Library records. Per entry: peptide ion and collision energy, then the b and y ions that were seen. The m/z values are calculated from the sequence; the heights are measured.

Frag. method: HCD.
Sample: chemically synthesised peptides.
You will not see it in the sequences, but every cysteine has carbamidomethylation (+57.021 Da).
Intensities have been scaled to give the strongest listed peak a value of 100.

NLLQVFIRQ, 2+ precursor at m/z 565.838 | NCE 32
<peaks>
m=147.076;h=4 = y(1)
m=228.134;h=46 = b(2)
m=303.178;h=12 = y(2)
m=341.218;h=36 = b(3)
m=416.262;h=11 = y(3)
m=469.277;h=5 = b(4)
m=563.330;h=48 = y(4)
m=662.398;h=57 = y(5)
m=790.457;h=100 = y(6)
m=903.541;h=83 = y(7)
</peaks>

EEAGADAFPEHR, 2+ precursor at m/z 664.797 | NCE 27
<peaks>
m=175.119;h=10 = y(1)
m=259.092;h=20 = b(2)
m=312.178;h=17 = y(2)
m=330.130;h=8 = b(3)
m=378.693;h=2 = y(6)++
m=387.151;h=4 = b(4)
m=436.206;h=4 = y(7)++
m=441.220;h=4 = y(3)
m=458.188;h=5 = b(5)
m=471.725;h=3 = y(8)++
m=500.236;h=12 = y(9)++
m=535.754;h=34 = y(10)++
m=538.273;h=100 = y(4)
m=573.215;h=6 = b(6)
m=600.276;h=4 = y(11)++
m=644.252;h=7 = b(7)
m=685.342;h=38 = y(5)
m=756.379;h=37 = y(6)
m=791.321;h=6 = b(8)
m=871.406;h=50 = y(7)
m=942.443;h=14 = y(8)
m=999.464;h=31 = y(9)
m=1070.501;h=27 = y(10)
m=1154.475;h=2 = b(11)
</peaks>

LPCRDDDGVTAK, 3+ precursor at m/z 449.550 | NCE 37
<peaks>
m=147.113;h=100 = y(1)
m=211.144;h=4 = b(2)
m=218.150;h=70 = y(2)
m=319.198;h=54 = y(3)
m=418.266;h=3 = y(4)
m=475.287;h=21 = y(5)
m=488.738;h=5 = y(9)++
m=568.754;h=39 = y(10)++
m=590.314;h=9 = y(6)
m=617.280;h=42 = y(11)++
m=705.341;h=3 = y(7)
m=872.357;h=2 = b(7)
m=929.378;h=9 = b(8)
m=1028.447;h=2 = b(9)
</peaks>

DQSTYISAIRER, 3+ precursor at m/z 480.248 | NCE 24
<peaks>
m=244.093;h=13 = b(2)
m=331.125;h=1 = b(3)
m=366.212;h=7 = y(6)++
m=422.754;h=8 = y(7)++
m=504.285;h=13 = y(8)++
m=554.809;h=20 = y(9)++
m=598.325;h=100 = y(10)++
</peaks>

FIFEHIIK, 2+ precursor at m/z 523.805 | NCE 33
<peaks>
m=147.113;h=13 = y(1)
m=260.197;h=4 = y(2)
m=261.160;h=18 = b(2)
m=373.281;h=5 = y(3)
m=393.729;h=6 = y(6)++
m=450.271;h=4 = y(7)++
m=510.340;h=13 = y(4)
m=639.382;h=14 = y(5)
m=674.330;h=6 = b(5)
m=786.451;h=100 = y(6)
m=899.535;h=10 = y(7)
</peaks>

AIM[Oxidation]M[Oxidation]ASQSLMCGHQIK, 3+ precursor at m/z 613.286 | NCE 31
<peaks>
m=147.113;h=29 = y(1)
m=185.128;h=54 = b(2)
m=260.197;h=19 = y(2)
m=332.164;h=39 = b(3)
m=371.687;h=10 = y(6)++
m=388.255;h=21 = y(3)
m=437.207;h=13 = y(7)++
m=525.314;h=7 = y(4)
m=537.265;h=10 = y(9)++
m=550.236;h=8 = b(5)
m=582.336;h=42 = y(5)
m=644.810;h=33 = y(11)++
m=680.329;h=25 = y(12)++
m=742.366;h=100 = y(6)
m=753.847;h=40 = y(13)++
m=827.364;h=71 = y(14)++
m=873.407;h=90 = y(7)
m=986.491;h=32 = y(8)
m=1073.523;h=44 = y(9)
m=1201.582;h=10 = y(10)
</peaks>

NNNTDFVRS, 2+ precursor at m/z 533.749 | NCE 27
<peaks>
m=229.093;h=85 = b(2)
m=262.151;h=63 = y(2)
m=343.136;h=16 = b(3)
m=361.219;h=30 = y(3)
m=444.184;h=9 = b(4)
m=476.728;h=9 = y(8)++
m=508.288;h=47 = y(4)
m=623.315;h=89 = y(5)
m=724.362;h=86 = y(6)
m=838.405;h=100 = y(7)
m=952.448;h=10 = y(8)
</peaks>

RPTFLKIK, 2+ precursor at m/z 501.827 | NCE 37
<peaks>
m=147.113;h=56 = y(1)
m=254.161;h=3 = b(2)
m=260.197;h=30 = y(2)
m=355.209;h=5 = b(3)
m=372.232;h=3 = b(6)++
m=388.292;h=4 = y(3)
m=428.774;h=17 = b(7)++
m=501.376;h=8 = y(4)
m=615.361;h=56 = b(5)
m=743.456;h=100 = b(6)
m=846.545;h=2 = y(7)
m=856.540;h=12 = b(7)
</peaks>

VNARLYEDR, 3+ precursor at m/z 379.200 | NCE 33
<peaks>
m=175.119;h=66 = y(1)
m=214.119;h=3 = b(2)
m=290.146;h=34 = y(2)
m=419.188;h=16 = y(3)
m=426.222;h=4 = y(6)++
m=441.257;h=2 = b(4)
m=461.741;h=35 = y(7)++
m=518.762;h=100 = y(8)++
m=582.252;h=25 = y(4)
m=695.336;h=29 = y(5)
</peaks>

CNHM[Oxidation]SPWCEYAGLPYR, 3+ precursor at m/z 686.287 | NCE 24
<peaks>
m=175.119;h=3 = y(1)
m=420.224;h=3 = y(7)++
m=435.235;h=42 = y(3)
m=465.173;h=9 = b(7)++
m=545.189;h=19 = b(8)++
m=548.319;h=10 = y(4)
m=564.761;h=9 = y(9)++
m=605.341;h=100 = y(5)
m=609.710;h=54 = b(9)++
m=646.207;h=10 = b(5)
m=676.378;h=68 = y(6)
m=691.242;h=35 = b(10)++
m=706.327;h=7 = y(11)++
m=726.760;h=33 = b(11)++
m=755.271;h=12 = b(12)++
m=811.813;h=8 = b(13)++
m=839.441;h=39 = y(7)
m=929.339;h=16 = b(7)
m=968.484;h=29 = y(8)
m=1089.370;h=3 = b(8)
m=1128.514;h=10 = y(9)
m=1218.412;h=11 = b(9)
</peaks>

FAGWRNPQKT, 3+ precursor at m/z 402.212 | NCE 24
<peaks>
m=120.066;h=4 = y(1)
m=219.113;h=18 = b(2)
m=237.140;h=3 = y(4)++
m=248.160;h=8 = y(2)
m=372.212;h=2 = y(6)++
m=465.251;h=5 = y(7)++
m=473.272;h=3 = y(4)
m=493.762;h=100 = y(8)++
m=529.281;h=75 = y(9)++
m=732.358;h=1 = b(6)
</peaks>

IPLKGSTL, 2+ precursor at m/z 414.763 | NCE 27
<peaks>
m=132.102;h=7 = y(1)
m=211.144;h=4 = b(2)
m=233.150;h=2 = y(2)
m=349.216;h=3 = b(7)++
m=358.221;h=100 = y(7)++
m=505.298;h=7 = y(5)
m=618.382;h=16 = y(6)
m=697.424;h=4 = b(7)
m=715.435;h=50 = y(7)
</peaks>

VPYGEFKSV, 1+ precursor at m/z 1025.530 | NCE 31
<peaks>
m=197.128;h=34 = b(2)
m=205.118;h=2 = y(2)
m=333.213;h=39 = y(3)
m=360.192;h=15 = b(3)
m=417.213;h=25 = b(4)
m=480.282;h=36 = y(4)
m=546.256;h=100 = b(5)
m=609.324;h=7 = y(5)
m=666.346;h=34 = y(6)
m=693.324;h=64 = b(6)
m=821.419;h=83 = b(7)
m=829.409;h=15 = y(7)
m=908.451;h=39 = b(8)
m=926.462;h=94 = y(8)
</peaks>

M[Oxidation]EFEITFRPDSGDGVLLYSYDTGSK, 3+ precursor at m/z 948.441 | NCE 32
<peaks>
m=147.113;h=7 = y(1)
m=234.145;h=12 = y(2)
m=277.085;h=72 = b(2)
m=291.166;h=28 = y(3)
m=392.214;h=71 = y(4)
m=424.154;h=65 = b(3)
m=507.241;h=35 = y(5)
m=553.196;h=35 = b(4)
m=666.280;h=7 = b(5)
m=670.304;h=26 = y(6)
m=685.308;h=5 = b(11)++
m=757.336;h=71 = y(7)
m=799.843;h=14 = b(14)++
m=849.377;h=6 = b(15)++
m=920.400;h=100 = y(8)
m=965.463;h=7 = y(18)++
m=1033.484;h=59 = y(9)
m=1038.997;h=12 = y(19)++
m=1070.498;h=7 = b(8)
m=1089.521;h=48 = y(20)++
m=1146.063;h=35 = y(21)++
m=1146.568;h=76 = y(10)
m=1210.584;h=29 = y(22)++
m=1282.577;h=4 = b(10)
m=1284.119;h=30 = y(23)++
m=1302.658;h=14 = y(12)
m=1348.640;h=5 = y(24)++
m=1561.738;h=7 = y(15)
m=1598.679;h=5 = b(14)
m=1773.818;h=5 = y(17)
</peaks>